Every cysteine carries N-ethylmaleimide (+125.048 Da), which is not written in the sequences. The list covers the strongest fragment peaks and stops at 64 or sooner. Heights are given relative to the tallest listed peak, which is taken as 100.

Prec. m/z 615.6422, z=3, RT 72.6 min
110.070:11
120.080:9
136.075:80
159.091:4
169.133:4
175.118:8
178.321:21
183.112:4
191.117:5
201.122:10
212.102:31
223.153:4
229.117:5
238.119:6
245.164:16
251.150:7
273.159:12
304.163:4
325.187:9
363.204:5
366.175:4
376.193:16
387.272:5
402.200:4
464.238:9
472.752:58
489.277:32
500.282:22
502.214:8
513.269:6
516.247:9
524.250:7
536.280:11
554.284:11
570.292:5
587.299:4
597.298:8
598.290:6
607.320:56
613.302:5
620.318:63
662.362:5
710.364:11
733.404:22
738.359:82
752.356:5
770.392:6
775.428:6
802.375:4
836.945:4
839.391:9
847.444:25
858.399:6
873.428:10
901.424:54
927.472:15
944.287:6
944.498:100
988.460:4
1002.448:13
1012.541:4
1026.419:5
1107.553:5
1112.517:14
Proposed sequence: HLDVAAMYPNIMLSNR
Probability correct: 0.99
Mods: none | Formula: C80H129N23O23S2 | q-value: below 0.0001 | Observed mass: 1843.905 Da | Order not shown by the fragments: H1-L2, V4-A5, S14-N15
Fragment assignments: y1 175.118 | y3 376.193 | y4 489.277 | y5 620.318 | y6 733.404 | y7 847.444 | y8 944.498 | y8++ 472.752 | y9 1107.553 | y9++ 554.284 | b2 251.150 | b3 366.175 | b5 536.280 | b6 607.320 | b6++ 304.163 | b7 738.359 | b8 901.424 | b10 1112.517 | b11++ 613.302 | y8-NH3 927.472 | y8-NH3++ 464.238 | a2 223.153 | a7 710.364 | a8 873.428 | internal LS-H2O 183.112 | internal LS 201.122 | internal PN 212.102 | internal LD 229.117 | internal PNI 325.187 | imm. H 110.070 | imm. Y 136.075

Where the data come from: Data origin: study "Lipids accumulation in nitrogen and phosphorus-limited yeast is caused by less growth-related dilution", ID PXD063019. Species listed for the study: Yarrowia lipolytica and Rhodotorula toruloides. Sample conditions: strain: IFO0880; material: cells; method: label-free data-dependent acquisition, Orbitrap Fusion Lumos. Protein digestion was performed with trypsin. Peptide fragmentation: HCD.